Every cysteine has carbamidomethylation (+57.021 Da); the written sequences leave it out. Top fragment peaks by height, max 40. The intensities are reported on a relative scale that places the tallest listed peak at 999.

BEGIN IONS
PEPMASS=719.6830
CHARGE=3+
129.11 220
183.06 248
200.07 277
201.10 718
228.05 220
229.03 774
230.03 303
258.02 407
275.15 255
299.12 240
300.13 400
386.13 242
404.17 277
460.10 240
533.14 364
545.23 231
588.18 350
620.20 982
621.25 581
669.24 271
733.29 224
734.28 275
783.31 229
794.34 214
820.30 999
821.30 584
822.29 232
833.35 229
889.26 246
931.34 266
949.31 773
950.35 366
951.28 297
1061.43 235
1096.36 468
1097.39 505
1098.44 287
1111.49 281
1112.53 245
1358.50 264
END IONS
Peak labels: y2+ +QK (275.15); y3+ +E (404.17); y4+ +E (533.14); y5+ +S (620.20); y6+ +L (733.29); y7+ +S (820.30); y8+ +E (949.31); y9+ +F (1096.36); b2+ +VE (229.03); b3+ +A (300.13); b10+ (1061.43); y2-NH3+ (258.02); y3-H2O+ (386.13); y8-H2O+ (931.34); b8-NH3+ (783.31); a2+ (201.10); y1-H2O+ or y2-H2O++ (129.11); b7-H2O+ or b12++ (669.24); y7+ iso1 (821.30); y8+ iso1 (950.35)
Best hit: VEAASQTINFFESLSEEQK (secure)
Elemental formula: C94H145N23O35 | Theoretical neutral mass: 2156.0273 Da | Explained intensity: 61% | Bonds covered: 10 of 18 | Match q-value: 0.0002 | Organism: Trichodesmium erythraeum

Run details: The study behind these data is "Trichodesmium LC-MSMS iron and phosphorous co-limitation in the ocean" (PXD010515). Taxonomy: Trichodesmium erythraeum IMS101. Experimental condition: strain: IMS101. Proteins were digested with trypsin. MS/MS acquired on Orbitrap Fusion. Low-resolution MS/MS; allow 0.5 m/z on fragment masses.